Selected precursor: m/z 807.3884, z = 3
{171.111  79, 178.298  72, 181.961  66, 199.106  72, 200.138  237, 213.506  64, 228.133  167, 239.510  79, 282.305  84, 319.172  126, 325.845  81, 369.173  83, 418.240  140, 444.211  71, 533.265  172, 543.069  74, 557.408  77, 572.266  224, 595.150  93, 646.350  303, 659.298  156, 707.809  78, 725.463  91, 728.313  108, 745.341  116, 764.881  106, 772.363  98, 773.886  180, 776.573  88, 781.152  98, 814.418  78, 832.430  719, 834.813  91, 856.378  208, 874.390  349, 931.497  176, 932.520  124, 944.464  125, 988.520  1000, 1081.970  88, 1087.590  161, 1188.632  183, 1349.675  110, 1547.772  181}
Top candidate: [+57.0215]-VASEQSSQPTC[+57.0215]TVGVWIDVGSR - moderate, 70%
Neutral mass: 2419.143 Da
Matched peaks: 171.11: int. PT-CO, 199.11: int. PT, 200.14: a2, 228.13: b2, 319.17: y3, 418.24: y4, 444.21: b4, 533.27: y5, 572.27: b5, 646.35: y6, 659.30: b6, 728.31: b7-H2O, 764.88: y14-H2O++, 773.89: y14++, 814.42: y7-H2O, 832.43: y7, 856.38: b8-H2O, 874.39: b8, 931.50: y8, 988.52: y9, 1087.59: y10, 1188.63: y11

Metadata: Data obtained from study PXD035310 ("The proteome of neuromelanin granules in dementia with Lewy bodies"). Sampled organism(s): Homo sapiens. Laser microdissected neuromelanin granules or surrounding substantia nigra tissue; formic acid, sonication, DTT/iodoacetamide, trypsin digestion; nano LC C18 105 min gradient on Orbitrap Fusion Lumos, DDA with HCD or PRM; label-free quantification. Cleaved with trypsin. Instrument and fragmentation method: Orbitrap Fusion Lumos, HCD.